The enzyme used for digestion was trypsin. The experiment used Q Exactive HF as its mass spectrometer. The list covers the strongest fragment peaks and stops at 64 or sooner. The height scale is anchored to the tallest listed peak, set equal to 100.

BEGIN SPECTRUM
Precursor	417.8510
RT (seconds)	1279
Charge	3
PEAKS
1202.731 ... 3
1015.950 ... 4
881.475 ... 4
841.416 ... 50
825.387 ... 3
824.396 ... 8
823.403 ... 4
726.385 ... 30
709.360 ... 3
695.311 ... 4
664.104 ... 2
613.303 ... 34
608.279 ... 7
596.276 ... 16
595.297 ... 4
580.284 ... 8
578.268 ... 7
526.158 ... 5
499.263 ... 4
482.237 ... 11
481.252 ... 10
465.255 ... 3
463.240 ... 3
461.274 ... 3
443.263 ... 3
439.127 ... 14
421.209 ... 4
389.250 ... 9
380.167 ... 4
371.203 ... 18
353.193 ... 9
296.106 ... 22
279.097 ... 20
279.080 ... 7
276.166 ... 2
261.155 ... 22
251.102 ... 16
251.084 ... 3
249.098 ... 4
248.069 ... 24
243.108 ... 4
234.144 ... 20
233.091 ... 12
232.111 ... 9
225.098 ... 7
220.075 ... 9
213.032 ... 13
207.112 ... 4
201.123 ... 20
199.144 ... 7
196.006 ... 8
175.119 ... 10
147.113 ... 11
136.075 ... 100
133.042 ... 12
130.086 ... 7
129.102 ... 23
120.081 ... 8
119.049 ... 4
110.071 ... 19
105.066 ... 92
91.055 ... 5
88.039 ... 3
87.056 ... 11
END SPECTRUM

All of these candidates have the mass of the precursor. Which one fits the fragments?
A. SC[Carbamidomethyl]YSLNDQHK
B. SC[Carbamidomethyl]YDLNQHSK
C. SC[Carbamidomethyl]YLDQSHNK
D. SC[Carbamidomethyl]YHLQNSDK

B, sequence SC[Carbamidomethyl]YDLNQHSK. In terms of matched b and y ions, the counts are 4 for A, 10 for B, 6 for C and 5 for D.

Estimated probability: 99%
Matched peaks: 87.06 -> immonium N | 88.04 -> immonium D | 110.07 -> immonium H | 129.10 -> y1-H2O | 130.09 -> y1-NH3 | 133.04 -> immonium C(cam) | 136.08 -> immonium Y | 147.11 -> y1 | 220.08 -> a2 | 225.10 -> int HS | 234.14 -> y2 | 243.11 -> int NQ | 248.07 -> b2 | 251.10 -> int YD-CO | 279.10 -> int YD | 353.19 -> y3-H2O | 371.20 -> y3 | 380.17 -> int NQH | 421.21 -> y7++ | 439.13 -> int C[Carbamidomethyl]YD | 481.25 -> y4-H2O | 482.24 -> y4-NH3 | 499.26 -> y4 | 526.16 -> b4 | 595.30 -> y5-H2O | 596.28 -> y5-NH3 | 613.30 -> y5 | 709.36 -> y6-NH3 | 726.39 -> y6 | 823.40 -> y7-H2O | 841.42 -> y7